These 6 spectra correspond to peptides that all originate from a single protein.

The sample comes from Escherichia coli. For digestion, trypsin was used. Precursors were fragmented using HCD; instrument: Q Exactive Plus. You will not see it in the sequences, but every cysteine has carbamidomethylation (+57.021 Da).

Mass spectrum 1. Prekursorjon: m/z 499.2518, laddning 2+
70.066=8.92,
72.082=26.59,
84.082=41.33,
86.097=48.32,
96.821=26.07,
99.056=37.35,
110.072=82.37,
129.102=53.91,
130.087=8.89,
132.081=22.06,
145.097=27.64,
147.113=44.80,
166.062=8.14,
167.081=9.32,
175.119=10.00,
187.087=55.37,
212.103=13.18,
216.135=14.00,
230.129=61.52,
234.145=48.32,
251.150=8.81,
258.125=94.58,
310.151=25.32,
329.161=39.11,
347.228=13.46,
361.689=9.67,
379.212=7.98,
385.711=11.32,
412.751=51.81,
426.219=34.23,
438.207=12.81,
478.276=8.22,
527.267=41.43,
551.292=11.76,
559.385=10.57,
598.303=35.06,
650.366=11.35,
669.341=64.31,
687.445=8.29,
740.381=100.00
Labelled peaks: y8 at 740.381; b2 at 258.125; immonium H at 110.072; y7 at 669.341; a2 at 230.129; y5 at 527.267; b3 at 329.161; y6 at 598.303; y4 at 426.219; y1 at 175.119; y8-H2O 2+ at 361.689
Possible sequences:
1. AWAAATGGHR (confidence 0.99)
Likely also present: TAHQLVLSK (2+), giving y1 at 147.113; y2 at 234.145; b3 at 310.151; y3 at 347.228; b4 at 438.207; b5 at 551.292; b6 at 650.366

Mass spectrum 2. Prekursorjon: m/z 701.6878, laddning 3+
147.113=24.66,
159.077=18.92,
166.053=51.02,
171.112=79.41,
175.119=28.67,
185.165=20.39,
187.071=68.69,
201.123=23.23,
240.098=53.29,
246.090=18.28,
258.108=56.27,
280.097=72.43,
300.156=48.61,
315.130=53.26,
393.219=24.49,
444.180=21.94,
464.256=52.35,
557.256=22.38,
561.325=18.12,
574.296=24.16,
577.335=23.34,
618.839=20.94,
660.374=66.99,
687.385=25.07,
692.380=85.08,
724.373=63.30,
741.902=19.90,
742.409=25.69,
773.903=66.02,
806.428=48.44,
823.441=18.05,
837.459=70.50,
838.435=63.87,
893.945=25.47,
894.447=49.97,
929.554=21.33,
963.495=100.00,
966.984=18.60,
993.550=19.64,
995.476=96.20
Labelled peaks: y17-CH4SO 2+ at 963.495; y17 2+ at 995.476; y12 2+ at 692.380; b2 at 171.112; y7 at 837.459; int GE at 187.071; y6-CH4SO at 660.374; y13 2+ at 773.903; y14 2+ at 838.435; y6 at 724.373; int EQ at 258.108; int EQ-H2O at 240.098; int GEQ at 315.130; y4 at 464.256; y15-NH3 2+ isotope at 894.447; b3 at 300.156; y14-CH4SO 2+ at 806.428; y13-CH4SO 2+ isotope at 742.409; y15-NH3 2+ at 893.945; y1 at 147.113; y3 at 393.219; y5 at 577.335; b5 at 557.256; y9-CH4SO at 929.554; y11 2+ at 618.839; y13-CH4SO 2+ at 741.902; y9 at 993.550; int GE-CO at 159.077; y16 2+ at 966.984; y10 2+ at 561.325
Possible sequences:
1. IGEQEYFDKGVLM[+15.9949]IAM[+15.9949]VK (confidence 0.99)

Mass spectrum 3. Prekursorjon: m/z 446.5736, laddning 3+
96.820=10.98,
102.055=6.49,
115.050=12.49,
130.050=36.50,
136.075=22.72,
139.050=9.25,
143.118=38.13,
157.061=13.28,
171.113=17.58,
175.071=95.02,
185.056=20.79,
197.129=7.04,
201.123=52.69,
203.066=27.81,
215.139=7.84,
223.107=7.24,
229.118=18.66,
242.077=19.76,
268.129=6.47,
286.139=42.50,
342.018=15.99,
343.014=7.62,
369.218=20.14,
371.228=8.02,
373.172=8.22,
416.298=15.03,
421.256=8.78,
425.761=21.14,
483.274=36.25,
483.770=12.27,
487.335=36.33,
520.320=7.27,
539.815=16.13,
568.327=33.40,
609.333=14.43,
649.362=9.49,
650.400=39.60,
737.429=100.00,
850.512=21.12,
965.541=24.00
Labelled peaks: y6 at 737.429; a2 at 175.071; int IS at 201.123; int GLD at 286.139; y5 at 650.400; int GL-CO at 143.118; y4 at 487.335; y8 2+ at 483.274; y10 2+ at 568.327; b2 at 203.066; y8 at 965.541; immonium Y at 136.075; y7 2+ at 425.761; y7 at 850.512; b2-H2O at 185.056; y6 2+ at 369.218; b3-H2O at 242.077; int LD at 229.118; int GL at 171.113; y9 2+ at 539.815; y3 at 416.298; b4 at 373.172
Possible sequences:
1. DSGLDISYALRK (confidence 0.99)

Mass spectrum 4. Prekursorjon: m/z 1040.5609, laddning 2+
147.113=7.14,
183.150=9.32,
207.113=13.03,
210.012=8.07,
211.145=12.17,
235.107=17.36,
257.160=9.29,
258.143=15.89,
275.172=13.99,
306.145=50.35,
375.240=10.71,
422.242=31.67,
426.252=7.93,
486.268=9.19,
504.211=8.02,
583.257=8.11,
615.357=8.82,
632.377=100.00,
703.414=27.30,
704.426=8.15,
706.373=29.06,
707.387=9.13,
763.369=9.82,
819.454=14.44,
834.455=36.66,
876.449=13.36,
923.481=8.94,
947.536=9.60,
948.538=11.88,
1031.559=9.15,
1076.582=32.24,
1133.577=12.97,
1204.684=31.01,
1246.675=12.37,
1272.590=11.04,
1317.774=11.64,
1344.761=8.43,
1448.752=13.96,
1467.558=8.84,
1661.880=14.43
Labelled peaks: y5 at 632.377; b3 at 306.145; y7 at 834.455; y9 at 1076.582; y3 at 422.242; y10 at 1204.684; y6 at 703.414; b2 at 235.107; y2-NH3 at 258.143; y14 at 1661.880; y2 at 275.172; b13 at 1448.752; b8 at 876.449; a2 at 207.113; b10 at 1133.577; b11 at 1246.675; int PL at 211.145; y11 at 1317.774; b7 at 763.369; y8 at 947.536; int PL-CO at 183.150; y2-H2O at 257.160; int PLFQ at 486.268; precursor-H2O 2+ at 1031.559; y5-NH3 at 615.357; y1 at 147.113
Possible sequences:
1. AYALSEQLKEIMAPLFQK (confidence 0.99)

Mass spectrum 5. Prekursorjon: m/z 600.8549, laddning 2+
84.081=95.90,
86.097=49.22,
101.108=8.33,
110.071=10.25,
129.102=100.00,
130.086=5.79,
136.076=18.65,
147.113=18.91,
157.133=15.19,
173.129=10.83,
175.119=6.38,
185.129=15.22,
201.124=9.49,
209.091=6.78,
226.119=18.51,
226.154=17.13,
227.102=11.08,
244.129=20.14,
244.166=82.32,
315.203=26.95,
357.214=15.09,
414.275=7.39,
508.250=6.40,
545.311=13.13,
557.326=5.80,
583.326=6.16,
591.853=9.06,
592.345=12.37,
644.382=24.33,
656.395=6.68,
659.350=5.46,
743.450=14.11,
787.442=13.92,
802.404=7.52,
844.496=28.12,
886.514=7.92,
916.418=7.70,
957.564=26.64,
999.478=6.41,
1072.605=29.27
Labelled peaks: y1-H2O at 129.102; immonium K-NH3 at 84.081; y2 at 244.166; immonium L/I at 86.097; y10 at 1072.605; y8 at 844.496; y3 at 315.203; y6 at 644.382; b2 at 244.129; y1 at 147.113; b2-H2O at 226.119; y2-H2O at 226.154; b3 at 357.214; y7 at 743.450; b7 at 787.442; y5 at 545.311; precursor-NH3 2+ at 592.345; b2-NH3 at 227.102; int TV-CO at 173.129; int TV at 201.124; precursor-H2O 2+ at 591.853; a1 at 101.108; b8 at 886.514; y4 at 414.275; b6 at 656.395; b5 at 557.326; y1-NH3 at 130.086
Possible sequences:
1. KDITVVMVAPK (confidence 0.99)

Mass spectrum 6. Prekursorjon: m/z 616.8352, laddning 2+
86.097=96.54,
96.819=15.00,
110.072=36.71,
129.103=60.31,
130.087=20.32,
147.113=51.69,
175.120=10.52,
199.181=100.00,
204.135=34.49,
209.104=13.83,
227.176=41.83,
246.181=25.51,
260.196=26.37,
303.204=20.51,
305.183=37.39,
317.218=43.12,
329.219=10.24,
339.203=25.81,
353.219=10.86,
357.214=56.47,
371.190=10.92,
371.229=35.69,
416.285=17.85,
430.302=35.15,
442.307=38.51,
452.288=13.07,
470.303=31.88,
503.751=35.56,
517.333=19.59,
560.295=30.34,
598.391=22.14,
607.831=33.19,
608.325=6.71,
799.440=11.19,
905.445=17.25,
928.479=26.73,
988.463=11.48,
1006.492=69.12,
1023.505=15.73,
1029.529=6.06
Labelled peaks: a2 at 199.181; immonium L/I at 86.097; y8 at 1006.492; y1-H2O at 129.103; y1 at 147.113; b2 at 227.176; y3 at 305.183; y8 2+ at 503.751; y2 at 204.135; precursor-H2O 2+ at 607.831; y9 2+ at 560.295; b7 at 928.479; y1-NH3 at 130.087; y7 at 905.445; b6 at 799.440; precursor-NH3 2+ at 608.325; b8 at 1029.529
Possible sequences:
1. LLTWREETGK (confidence 0.99)

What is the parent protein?
Ketol-acid reductoisomerase (NADP(+)) (ilvC, P58256).

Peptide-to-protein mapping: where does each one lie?
DSGLDISYALRK (58-69), KDITVVMVAPK (145-155), AWAAATGGHR (193-202), AYALSEQLKEIMAPLFQK (285-302), LLTWREETGK (327-336), IGEQEYFDKGVLMIAMVK (349-366).

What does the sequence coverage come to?
16% coverage, from 79 of 491 residues.